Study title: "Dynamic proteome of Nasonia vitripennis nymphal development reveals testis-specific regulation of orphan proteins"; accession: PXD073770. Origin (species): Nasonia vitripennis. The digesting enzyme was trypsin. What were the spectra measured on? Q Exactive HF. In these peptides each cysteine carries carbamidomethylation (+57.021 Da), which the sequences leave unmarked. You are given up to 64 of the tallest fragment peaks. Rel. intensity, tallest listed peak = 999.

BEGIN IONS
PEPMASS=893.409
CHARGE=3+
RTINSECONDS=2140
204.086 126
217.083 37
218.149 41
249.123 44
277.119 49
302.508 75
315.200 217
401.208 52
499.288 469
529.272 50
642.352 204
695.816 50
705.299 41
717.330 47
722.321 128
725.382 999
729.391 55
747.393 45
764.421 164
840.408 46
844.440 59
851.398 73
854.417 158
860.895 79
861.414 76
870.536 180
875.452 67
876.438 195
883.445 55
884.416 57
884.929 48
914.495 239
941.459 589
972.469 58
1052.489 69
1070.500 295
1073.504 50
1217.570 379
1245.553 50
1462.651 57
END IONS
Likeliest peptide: SNKAQLSGGETGDSEFESEPEPSPAK [almost certain, 99%]
Matched intensity: 70%
Observed mass: 2677.205 Da
Order not fixed by the main ion series: S1-A4, G8-E10, G12-D13, S14-E15, P20-E21, P22-S23, A25-K26
Peaks accounted for: {"217.083": "internal SE", "218.149": "y2", "249.123": "internal EF-CO", "277.119": "internal EF", "315.200": "y3", "401.208": "b4", "499.288": "y5", "529.272": "b5", "642.352": "b6", "717.330": "y13 2+", "722.321": "b15-H2O 2+", "725.382": "y7", "729.391": "b7", "854.417": "y8", "941.459": "y9", "972.469": "b10", "1052.489": "y10-H2O", "1070.500": "y10", "1073.504": "b11", "1217.570": "y11", "1245.553": "b13"}